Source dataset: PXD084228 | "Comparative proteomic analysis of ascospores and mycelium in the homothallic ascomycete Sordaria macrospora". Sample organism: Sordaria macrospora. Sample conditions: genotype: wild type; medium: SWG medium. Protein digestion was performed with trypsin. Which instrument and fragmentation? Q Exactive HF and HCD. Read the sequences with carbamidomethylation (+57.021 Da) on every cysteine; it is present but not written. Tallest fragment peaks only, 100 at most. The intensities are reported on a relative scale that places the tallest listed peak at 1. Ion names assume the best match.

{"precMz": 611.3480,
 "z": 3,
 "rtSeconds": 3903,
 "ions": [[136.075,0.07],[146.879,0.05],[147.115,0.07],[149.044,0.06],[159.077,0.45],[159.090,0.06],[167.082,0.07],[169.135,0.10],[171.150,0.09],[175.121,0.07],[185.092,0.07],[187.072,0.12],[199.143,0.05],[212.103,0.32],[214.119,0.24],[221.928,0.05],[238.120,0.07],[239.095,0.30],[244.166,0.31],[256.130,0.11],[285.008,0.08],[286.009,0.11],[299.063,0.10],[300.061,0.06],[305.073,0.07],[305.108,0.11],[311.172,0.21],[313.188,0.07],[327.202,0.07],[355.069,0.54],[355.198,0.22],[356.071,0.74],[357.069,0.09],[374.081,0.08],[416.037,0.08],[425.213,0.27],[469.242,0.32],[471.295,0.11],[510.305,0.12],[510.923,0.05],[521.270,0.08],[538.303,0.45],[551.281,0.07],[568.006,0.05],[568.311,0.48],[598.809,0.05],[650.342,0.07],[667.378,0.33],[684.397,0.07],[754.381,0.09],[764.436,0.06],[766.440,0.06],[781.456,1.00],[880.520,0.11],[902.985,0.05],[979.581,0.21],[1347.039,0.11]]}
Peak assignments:
mz,ion
147.115,y1 +K
244.166,y2 +P
471.295,y4 +NL
684.397,y6 +NV
781.456,y7 +P
880.520,y8 +V
979.581,y9 +V
187.072,b2 +DA
754.381,b8
667.378,y6-NH3
764.436,y7-NH3
766.440,y15-NH3 2+
159.077,a2
256.130,a3
311.172,int VPN
313.188,int VNV
327.202,int VNL
355.198,int PSAV
425.213,int PNVN
469.242,int PSAVN
538.303,int PNVNL
568.311,int PSAVNV
Shortlist:
#1 DAPSAVNVVVVPNVNLPK (99%)
Mods: none
Elemental formula: C82H138N22O25
Calculated monoisotopic mass: 1831.0203 Da
Mass error: +1.0 ppm
Bond coverage: 9 of 17
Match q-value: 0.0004
Taxon: Sordaria macrospora
Precursor neutral mass: 1831.022 Da
Order not fixed by the main ion series: D1-A2, P3-V8, N13-V14, N15-L16